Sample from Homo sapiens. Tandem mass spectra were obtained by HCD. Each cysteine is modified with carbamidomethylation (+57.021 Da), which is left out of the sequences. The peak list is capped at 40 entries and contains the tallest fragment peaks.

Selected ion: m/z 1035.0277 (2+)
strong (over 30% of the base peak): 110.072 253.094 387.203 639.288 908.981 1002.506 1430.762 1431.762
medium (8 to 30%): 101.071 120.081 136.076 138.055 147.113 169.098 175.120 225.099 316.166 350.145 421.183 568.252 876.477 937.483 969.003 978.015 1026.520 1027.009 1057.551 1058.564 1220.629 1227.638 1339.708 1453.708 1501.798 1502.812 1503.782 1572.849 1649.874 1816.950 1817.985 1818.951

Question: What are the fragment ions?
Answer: 147.113 is y_1+, 1220.629 is y_9+, 1430.762 is y_11+, 1501.798 is y_12+, 1816.950 is y_15+, 908.981 is y_15++, 253.094 is b_2+, 350.145 is b_3+, 421.183 is b_4+, 568.252 is b_5+, 639.288 is b_6+, 969.003 is y_16-NH3++, 225.099 is a_2+, 1026.520 is p-NH3++, 169.098 is internal-PA, 316.166 is internal-PAF, 387.203 is internal-PAFA, 110.072 is H immonium, 120.081 is F immonium, 136.076 is Y immonium, 1431.762 is y_11+ isotope, 1502.812 is y_12+ isotope

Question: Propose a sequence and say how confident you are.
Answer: DHPAFAPLYFPMELHRK (prob. 0.99)